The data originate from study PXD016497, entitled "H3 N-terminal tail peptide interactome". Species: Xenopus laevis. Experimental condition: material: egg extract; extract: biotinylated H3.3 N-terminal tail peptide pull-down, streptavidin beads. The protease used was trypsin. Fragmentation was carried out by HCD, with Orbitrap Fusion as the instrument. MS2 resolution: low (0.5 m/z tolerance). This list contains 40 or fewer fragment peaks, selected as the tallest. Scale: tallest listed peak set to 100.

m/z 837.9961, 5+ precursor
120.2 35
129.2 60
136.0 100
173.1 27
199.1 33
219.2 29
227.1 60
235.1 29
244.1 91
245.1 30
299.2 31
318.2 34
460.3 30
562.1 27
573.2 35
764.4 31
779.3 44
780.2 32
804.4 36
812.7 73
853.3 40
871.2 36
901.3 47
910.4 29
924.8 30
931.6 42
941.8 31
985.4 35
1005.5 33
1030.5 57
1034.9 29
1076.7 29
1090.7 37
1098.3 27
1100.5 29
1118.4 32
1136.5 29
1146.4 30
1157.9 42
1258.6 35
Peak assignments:
| m/z | ion |
|---|---|
| 136.0 | Y immonium |
| 244.1 | y2+ |
| 779.3 | b6+ |
| 931.6 | y25+++ |
| 804.4 | y15++ |
| 573.2 | y5+ |
| 120.2 | F immonium |
| 1005.5 | b8+ |
| 1118.4 | b9+ |
| 941.8 | y17++ |
| 1076.7 | y20++ |
| 235.1 | b2+ |
| 1136.5 | y30+++ |
| 1100.5 | b9-H2O+ |
| 1098.3 | y29-H2O+++ |
Suggested sequence: HPYFYAPELLYYANKYNGVFQECCQAEDKGACLLPK - highly likely
Molecular formula: C193H277N45O54S3
Calculated monoisotopic mass: 4184.9475 Da
Intensity explained: 40%
Backbone bonds with an ion: 10 of 35
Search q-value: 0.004
Protein: Albumin (ALB, P02769)
Species: Bos taurus
Order not fixed by the main ion series: H1-P2, Y3-A6, P7-E8, L10-Y11, Y12-Y16, N17-V19, F20-Q21, E22-A31, C32-L34, P35-K36